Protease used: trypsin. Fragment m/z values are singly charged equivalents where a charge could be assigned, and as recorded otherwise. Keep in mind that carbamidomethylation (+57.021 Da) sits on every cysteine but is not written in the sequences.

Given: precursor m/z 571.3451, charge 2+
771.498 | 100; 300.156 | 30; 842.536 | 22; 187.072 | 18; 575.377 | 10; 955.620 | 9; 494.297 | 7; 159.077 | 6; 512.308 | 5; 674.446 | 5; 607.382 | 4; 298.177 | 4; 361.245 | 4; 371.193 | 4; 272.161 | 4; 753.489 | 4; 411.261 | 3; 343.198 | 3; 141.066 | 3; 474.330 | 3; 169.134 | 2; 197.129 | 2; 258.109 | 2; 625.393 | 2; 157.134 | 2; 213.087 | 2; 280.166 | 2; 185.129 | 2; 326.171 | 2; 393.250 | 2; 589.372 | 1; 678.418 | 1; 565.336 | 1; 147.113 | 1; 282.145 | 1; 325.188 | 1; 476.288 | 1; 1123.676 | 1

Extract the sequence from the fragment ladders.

Charge 2+ and m/z 571.3451 put the neutral mass of the precursor at 1140.676 Da.

y series, reading in from the C-terminus, initial value water plus a proton (19.018):
y1 147.113: +128.095 = K
y3 361.245: +214.132 = possibly L/I + T
y4 474.330: +113.085 = L/I
y5 575.377: +101.047 = T
y6 674.446: +99.069 = V
y7 771.498: +97.052 = P
y8 842.536: +71.038 = A
y9 955.620: +113.084 = L/I
From the end of the y ladder to the whole peptide (MH+): 186.06 = possibly W, or A + D, or E + G

Series: b; read from: N-terminus; start: a proton (1.007):
b ion 187.072: +186.065 = possibly W, or A + D, or E + G
b ion 300.156: +113.084 = L/I
b ion 371.193: +71.037 = A

That gives [186.065]LAPVTL[214.132]K; these steps do not settle the rest. L is written for L/I.

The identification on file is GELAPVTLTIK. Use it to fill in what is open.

186.065 Da is GE, whose residues add up to 186.064.
214.132 Da is TI, whose residues add up to 214.132.
Peptide mass: 1140.675 Da (calculated).

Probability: 0.99
Peaks accounted for: [(147.113, "y1+ +K"), (361.245, "y3+ +TI"), (474.330, "y4+ +L"), (575.377, "y5+ +T"), (674.446, "y6+ +V"), (771.498, "y7+ +P"), (842.536, "y8+ +A"), (955.620, "y9+ +L"), (187.072, "b2+ +GE"), (300.156, "b3+ +L"), (371.193, "b4+ +A"), (753.489, "y7-H2O+"), (282.145, "b3-H2O+"), (159.077, "a2+"), (272.161, "a3+"), (343.198, "a4+"), (157.134, "int. LA-CO"), (169.134, "int. PV-CO"), (185.129, "int. LA"), (197.129, "int. PV"), (280.166, "int. PVT-H2O"), (298.177, "int. PVT"), (411.261, "int. PVTL"), (512.308, "int. PVTLT"), (625.393, "int. PVTLTI")]